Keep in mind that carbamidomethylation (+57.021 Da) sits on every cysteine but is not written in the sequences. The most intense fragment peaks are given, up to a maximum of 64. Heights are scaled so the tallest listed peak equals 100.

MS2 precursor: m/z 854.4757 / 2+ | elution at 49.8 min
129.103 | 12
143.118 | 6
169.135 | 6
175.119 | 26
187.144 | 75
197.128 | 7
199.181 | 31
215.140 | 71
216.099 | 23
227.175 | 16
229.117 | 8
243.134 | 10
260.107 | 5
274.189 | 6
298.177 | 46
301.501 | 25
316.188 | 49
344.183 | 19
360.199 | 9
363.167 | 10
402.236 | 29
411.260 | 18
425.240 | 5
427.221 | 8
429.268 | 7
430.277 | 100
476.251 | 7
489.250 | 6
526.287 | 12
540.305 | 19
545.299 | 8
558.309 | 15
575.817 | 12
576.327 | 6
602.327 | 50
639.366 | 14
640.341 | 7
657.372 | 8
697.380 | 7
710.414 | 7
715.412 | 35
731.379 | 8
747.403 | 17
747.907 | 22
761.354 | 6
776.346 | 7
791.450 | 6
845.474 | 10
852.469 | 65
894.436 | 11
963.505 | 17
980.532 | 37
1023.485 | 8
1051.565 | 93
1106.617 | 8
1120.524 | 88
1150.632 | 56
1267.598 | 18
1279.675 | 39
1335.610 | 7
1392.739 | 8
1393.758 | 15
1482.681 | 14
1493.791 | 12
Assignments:
175.119,y1
187.144,a2
197.128,b2-18
215.140,b2
229.117,int EV
243.134,int LE
274.189,y2
298.177,b3-18
316.188,b3
344.183,int TLE
411.260,b4-18
429.268,b4
430.277,y4
526.287,y10^2
540.305,b5-18
545.299,y5
558.309,b5
575.817,y11^2
602.327,y6
639.366,b6-18
640.341,y12^2
657.372,b6
710.414,b7-18
715.412,y7
747.403,y14^2
747.907,y14^2+i
845.474,precursor-18^2
852.469,y8
963.505,y9-17
980.532,y9
1051.565,y10
1106.617,b10
1150.632,y11
1279.675,y12
1392.739,y13
1493.791,y14
Candidate sequences:
- TLTLEVAQHLGDGVVR - 0.99
Chemical formula: C74H126N22O24 | Mass error: +3.1 ppm | Explained intensity: 72% | Bonds covered: 13 of 15 | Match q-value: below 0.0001 | Observed mass: 1706.937 Da | Order not fixed by the main ion series: T1-L2, G13-V14
Another precursor seems to contribute: IISQFPEYLEEGQR [z=2] - b2 227.175, y3 360.199, y7 894.436, y9 1120.524, y10 1267.598, y12 1482.681

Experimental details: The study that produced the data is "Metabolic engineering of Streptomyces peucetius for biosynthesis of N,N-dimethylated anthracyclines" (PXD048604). The sample is from Streptomyces peucetius subsp. caesius. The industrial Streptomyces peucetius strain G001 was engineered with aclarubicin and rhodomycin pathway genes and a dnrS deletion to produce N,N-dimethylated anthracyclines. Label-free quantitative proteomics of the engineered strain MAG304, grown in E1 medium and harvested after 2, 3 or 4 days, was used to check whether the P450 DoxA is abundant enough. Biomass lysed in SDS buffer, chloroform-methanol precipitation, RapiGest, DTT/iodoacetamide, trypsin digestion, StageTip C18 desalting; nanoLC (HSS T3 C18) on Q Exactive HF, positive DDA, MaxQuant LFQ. Digestion protease: trypsin. Instrument: Q Exactive HF (fragmentation by HCD).